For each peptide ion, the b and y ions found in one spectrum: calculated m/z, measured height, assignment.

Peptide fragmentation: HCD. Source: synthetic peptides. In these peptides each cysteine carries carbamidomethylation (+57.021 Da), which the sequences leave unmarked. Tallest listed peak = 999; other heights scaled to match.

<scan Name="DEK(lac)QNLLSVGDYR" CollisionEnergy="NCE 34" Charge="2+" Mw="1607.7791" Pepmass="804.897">
<moz>175.119 245.077 338.182 445.193 453.209 510.231 573.251 609.299 687.294 696.331 800.378 809.415 922.499 1036.542 1164.601 1364.717</moz>
<intensity>189 51 999 280 30 254 29 88 65 600 94 475 202 366 306 33</intensity>
<annotation>"y1" "b2" "y2" "b3" "y3" "y4" "b4" "y5" "b5" "y6" "b6" "y7" "y8" "y9" "y10" "y11"</annotation>
</scan>

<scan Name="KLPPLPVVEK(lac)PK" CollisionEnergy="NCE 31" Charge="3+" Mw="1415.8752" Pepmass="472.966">
<moz>147.113 242.186 244.166 275.192 323.718 336.700 339.239 386.234 422.786 434.761 436.292 444.282 491.303 549.376 573.324 672.393 745.497 771.461 868.514 981.598 1078.651</moz>
<intensity>664 87 538 27 116 89 231 70 29 427 259 288 34 999 488 812 130 405 481 7 39</intensity>
<annotation>"y1" "b2" "y2" "b5++" "b6++" "y5++" "b3" "y6++" "b8++" "y7++" "b4" "y3" "y8++" "b5" "y4" "y5" "b7" "y6" "y7" "y8" "y9"</annotation>
</scan>

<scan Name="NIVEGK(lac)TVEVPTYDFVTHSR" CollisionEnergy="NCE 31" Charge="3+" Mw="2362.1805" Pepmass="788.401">
<moz>175.119 200.109 228.134 327.203 399.210 431.214 456.245 500.258 512.746 563.270 571.309 599.326 611.796 661.330 670.359 746.394 775.386 814.430 825.910 861.421 1024.485 1051.526 1068.534 1125.532 1141.610 1222.585 1450.696 1549.765 1650.812</moz>
<intensity>176 72 999 416 78 10 90 63 21 19 57 51 47 10 10 34 34 7 19 37 54 3 29 9 4 191 12 14 10</intensity>
<annotation>"y1" "y3++" "b2" "b3" "y3" "y7++" "b4" "y4" "y8++" "y9++" "b10++" "y5" "y10++" "y11++" "b12++" "y6" "y13++" "b7" "y14++" "y7" "y8" "b18++" "y18++" "y9" "b10" "y10" "y12" "y13" "y14"</annotation>
</scan>

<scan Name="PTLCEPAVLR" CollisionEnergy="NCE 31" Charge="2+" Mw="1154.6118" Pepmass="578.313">
<moz>175.119 199.108 278.184 288.203 312.192 387.271 422.721 458.309 472.222 479.263 555.361 601.265 684.404 769.355 844.435 957.519 1058.566</moz>
<intensity>999 462 60 629 209 60 85 7 117 39 422 30 215 67 566 390 110</intensity>
<annotation>"y1" "b2" "y5++" "y2" "b3" "y3" "y7++" "y4" "b4" "y8++" "y5" "b5" "y6" "b7" "y7" "y8" "y9"</annotation>
</scan>

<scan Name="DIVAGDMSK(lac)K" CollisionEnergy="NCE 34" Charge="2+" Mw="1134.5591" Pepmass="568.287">
<moz>147.113 229.118 328.187 347.229 434.261 454.231 456.245 565.301 737.350 808.387 907.455</moz>
<intensity>398 999 117 155 122 105 72 107 182 281 381</intensity>
<annotation>"y1" "b2" "b3" "y2" "y3" "y8++" "b5" "y4" "y6" "y7" "y8"</annotation>
</scan>

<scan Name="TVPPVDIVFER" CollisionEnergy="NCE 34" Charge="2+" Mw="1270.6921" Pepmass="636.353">
<moz>175.119 201.123 298.176 304.162 451.230 487.769 536.295 550.298 663.382 778.409 877.478 974.531 1071.583</moz>
<intensity>999 161 106 27 130 170 460 83 115 179 94 245 146</intensity>
<annotation>"y1" "b2" "b3" "y2" "y3" "y8++" "y9++" "y4" "y5" "y6" "y7" "y8" "y9"</annotation>
</scan>

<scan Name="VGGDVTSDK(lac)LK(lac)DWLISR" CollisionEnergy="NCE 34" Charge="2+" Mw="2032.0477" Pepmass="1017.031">
<moz>157.097 175.119 214.119 262.151 329.146 375.235 428.214 466.222 488.319 529.262 674.398 731.321 789.425 989.541 1102.625 1302.742 1417.769 1504.801 1605.848 1704.917</moz>
<intensity>148 572 102 665 999 381 88 52 270 60 894 60 558 729 556 427 369 763 767 65</intensity>
<annotation>"b2" "y1" "b3" "y2" "b4" "y3" "b5" "b9++" "y4" "b6" "y5" "b8" "y6" "y7" "y8" "y9" "y10" "y11" "y12" "y13"</annotation>
</scan>

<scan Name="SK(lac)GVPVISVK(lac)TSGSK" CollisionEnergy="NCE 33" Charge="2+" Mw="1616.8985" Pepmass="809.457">
<moz>147.113 288.155 291.166 345.177 378.198 444.245 479.246 587.838 679.362 778.430 865.463 978.547 1077.615 1174.668 1273.736 1330.758</moz>
<intensity>30 428 11 863 29 106 86 27 126 52 133 118 37 999 15 112</intensity>
<annotation>"y1" "b2" "y3" "b3" "y4" "b4" "y5" "y11++" "y6" "y7" "y8" "y9" "y10" "y11" "y12" "y13"</annotation>
</scan>

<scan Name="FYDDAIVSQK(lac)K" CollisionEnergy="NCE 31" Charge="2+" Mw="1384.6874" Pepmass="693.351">
<moz>147.113 311.139 347.229 423.258 426.166 475.287 541.193 562.320 612.230 661.388 725.314 774.472 845.509 911.415 960.536 1075.563 1238.626</moz>
<intensity>342 236 621 8 157 125 69 808 211 813 21 421 238 3 231 999 98</intensity>
<annotation>"y1" "b2" "y2" "y7++" "b3" "y3" "b4" "y4" "b5" "y5" "b6" "y6" "y7" "b8" "y8" "y9" "y10"</annotation>
</scan>

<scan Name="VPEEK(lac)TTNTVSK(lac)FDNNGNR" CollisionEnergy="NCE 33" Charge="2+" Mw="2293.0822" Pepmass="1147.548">
<moz>175.119 197.128 326.171 455.214 574.269 655.330 689.296 836.365 1036.481 1123.513 1222.581 1323.629 1437.672 1538.719 1639.767</moz>
<intensity>320 135 270 191 587 232 241 579 234 999 322 260 285 340 445</intensity>
<annotation>"y1" "b2" "b3" "b4" "y5" "b5" "y6" "y7" "y8" "y9" "y10" "y11" "y12" "y13" "y14"</annotation>
</scan>

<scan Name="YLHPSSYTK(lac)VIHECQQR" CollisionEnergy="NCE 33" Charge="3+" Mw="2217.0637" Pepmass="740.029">
<moz>175.119 277.155 303.178 414.214 431.236 848.394 949.441 1149.557 1248.626</moz>
<intensity>195 24 59 999 53 23 42 70 72</intensity>
<annotation>"y1" "b2" "y2" "b3" "y3" "b7" "b8" "b9" "b10"</annotation>
</scan>

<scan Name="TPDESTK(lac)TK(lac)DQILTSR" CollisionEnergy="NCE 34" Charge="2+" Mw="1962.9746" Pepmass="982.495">
<moz>175.119 199.108 262.151 314.135 363.199 443.177 476.283 589.367 717.425 832.452 1032.568 1133.616 1333.732 1434.780 1521.812</moz>
<intensity>555 178 272 368 452 310 495 195 551 161 353 999 580 293 342</intensity>
<annotation>"y1" "b2" "y2" "b3" "y3" "b4" "y4" "y5" "y6" "y7" "y8" "y9" "y10" "y11" "y12"</annotation>
</scan>

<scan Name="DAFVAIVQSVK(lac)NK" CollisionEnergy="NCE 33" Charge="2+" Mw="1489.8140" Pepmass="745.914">
<moz>147.113 187.071 261.156 334.140 388.219 433.208 437.753 461.272 504.245 560.340 617.329 647.372 688.401 716.398 775.431 874.499 987.583 1058.620 1157.689 1304.757</moz>
<intensity>55 245 234 999 8 395 11 504 506 158 134 420 9 31 359 763 526 845 187 15</intensity>
<annotation>"y1" "b2" "y2" "b3" "y6++" "b4" "y7++" "y3" "b5" "y4" "b6" "y5" "y12++" "b7" "y6" "y7" "y8" "y9" "y10" "y11"</annotation>
</scan>

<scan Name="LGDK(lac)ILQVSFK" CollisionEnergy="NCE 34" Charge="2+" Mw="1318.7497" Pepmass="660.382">
<moz>147.113 171.113 286.140 294.181 361.216 381.213 480.282 486.256 517.816 599.340 608.340 712.424 721.424 834.508 1034.625 1149.651 1206.673</moz>
<intensity>357 187 136 349 26 551 330 425 29 198 321 53 999 658 160 106 331</intensity>
<annotation>"y1" "b2" "b3" "y2" "y6++" "y3" "y4" "b4" "y8++" "b5" "y5" "b6" "y6" "y7" "y8" "y9" "y10"</annotation>
</scan>